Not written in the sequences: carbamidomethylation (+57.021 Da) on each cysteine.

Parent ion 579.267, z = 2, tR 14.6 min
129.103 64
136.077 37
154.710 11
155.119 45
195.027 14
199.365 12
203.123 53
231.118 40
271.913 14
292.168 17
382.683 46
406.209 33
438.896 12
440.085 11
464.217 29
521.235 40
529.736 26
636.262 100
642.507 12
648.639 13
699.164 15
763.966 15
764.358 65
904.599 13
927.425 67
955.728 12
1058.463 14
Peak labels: 406.209 [y4+]; 521.235 [y5+]; 636.262 [y6+]; 764.358 [y7+]; 382.683 [y7++]; 927.425 [y8+]; 464.217 [y8++]; 1058.463 [y9+]; 529.736 [y9++]; 231.118 [b2+]; 203.123 [a2+]; 292.168 [internal YK]; 136.077 [Y immonium]
Proposed sequence: VMYKDDGSSR
Match probability: 0.99
Mods: none
Chemical formula: C47H76N14O18S
Calculated mass: 1156.5183 Da
Share of listed intensity explained: 68%
Bond coverage: 6 of 9
From protein: Polyadenylate-binding protein (LOC113496349, A0A7E5VT50)
Protein positions: 223-232
Measured neutral mass: 1156.519 Da
Order not shown by the fragments: G7-R10

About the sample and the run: Taxon: Trichoplusia ni. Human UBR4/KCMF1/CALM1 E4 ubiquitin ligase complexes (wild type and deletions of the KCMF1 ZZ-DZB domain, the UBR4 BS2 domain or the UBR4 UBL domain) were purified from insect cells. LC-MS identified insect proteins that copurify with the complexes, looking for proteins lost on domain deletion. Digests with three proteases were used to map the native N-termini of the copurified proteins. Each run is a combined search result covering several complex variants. Conditions of this sample: strain: High Five cells; material: purified recombinant human UBR4/KCMF1/CALM1 complex with copurified insect proteins; extract: HisTrap affinity and size-exclusion purification. The proteins had been digested by trypsin. The instrument was Orbitrap Exploris 480, and the fragmentation method was HCD.